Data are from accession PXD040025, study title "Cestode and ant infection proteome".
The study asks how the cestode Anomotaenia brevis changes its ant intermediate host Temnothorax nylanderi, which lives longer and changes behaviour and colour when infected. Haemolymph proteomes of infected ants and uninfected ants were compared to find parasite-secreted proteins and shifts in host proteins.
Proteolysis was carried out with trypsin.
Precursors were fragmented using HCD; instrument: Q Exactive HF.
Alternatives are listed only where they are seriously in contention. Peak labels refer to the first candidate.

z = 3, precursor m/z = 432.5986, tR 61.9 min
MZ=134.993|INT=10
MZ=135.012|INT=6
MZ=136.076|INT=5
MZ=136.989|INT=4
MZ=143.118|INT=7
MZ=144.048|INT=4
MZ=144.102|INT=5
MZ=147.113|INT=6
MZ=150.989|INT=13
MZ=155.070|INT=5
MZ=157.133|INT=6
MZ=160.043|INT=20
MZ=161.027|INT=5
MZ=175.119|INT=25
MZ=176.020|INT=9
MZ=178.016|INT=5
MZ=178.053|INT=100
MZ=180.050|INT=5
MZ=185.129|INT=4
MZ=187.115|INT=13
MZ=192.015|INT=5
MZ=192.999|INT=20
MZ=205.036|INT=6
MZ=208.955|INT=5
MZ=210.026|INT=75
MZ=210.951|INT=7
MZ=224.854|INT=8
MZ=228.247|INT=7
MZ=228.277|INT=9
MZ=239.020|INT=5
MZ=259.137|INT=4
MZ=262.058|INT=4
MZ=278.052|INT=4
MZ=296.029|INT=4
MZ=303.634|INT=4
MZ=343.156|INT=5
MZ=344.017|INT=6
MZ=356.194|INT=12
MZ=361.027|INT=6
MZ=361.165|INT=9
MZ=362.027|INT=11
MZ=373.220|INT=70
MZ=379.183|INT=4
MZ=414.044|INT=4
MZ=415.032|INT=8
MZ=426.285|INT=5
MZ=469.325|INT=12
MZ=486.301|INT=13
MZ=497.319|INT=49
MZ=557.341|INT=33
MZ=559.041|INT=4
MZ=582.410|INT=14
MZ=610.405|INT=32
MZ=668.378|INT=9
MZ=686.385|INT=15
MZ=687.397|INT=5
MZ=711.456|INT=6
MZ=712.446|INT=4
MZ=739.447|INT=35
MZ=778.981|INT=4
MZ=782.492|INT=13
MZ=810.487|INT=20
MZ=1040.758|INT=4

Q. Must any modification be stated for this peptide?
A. No, none to report.

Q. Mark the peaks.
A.
175.119  y1 +R
373.220  y3 +PT
187.115  y3(2+)
486.301  y4 +L
557.341  y5 +A
686.385  y6 +E
426.285  b4
497.319  b5 +A
610.405  b6 +I
739.447  b7 +E
810.487  b8 +A
259.137  y2-NH3
356.194  y3-NH3
668.378  y6-H2O
469.325  a5
582.410  a6
711.456  a7
782.492  a8
157.133  int(AI-CO)
185.129  int(AI)

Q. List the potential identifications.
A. VRVAAIEALPTR, very strong, 99%

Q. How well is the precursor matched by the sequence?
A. Expected m/z 432.5980; deviation +1.4 ppm.

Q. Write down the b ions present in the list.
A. b4, b5, b6, b7 and b8.

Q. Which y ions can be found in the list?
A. y1, y3, y4, y5 and y6.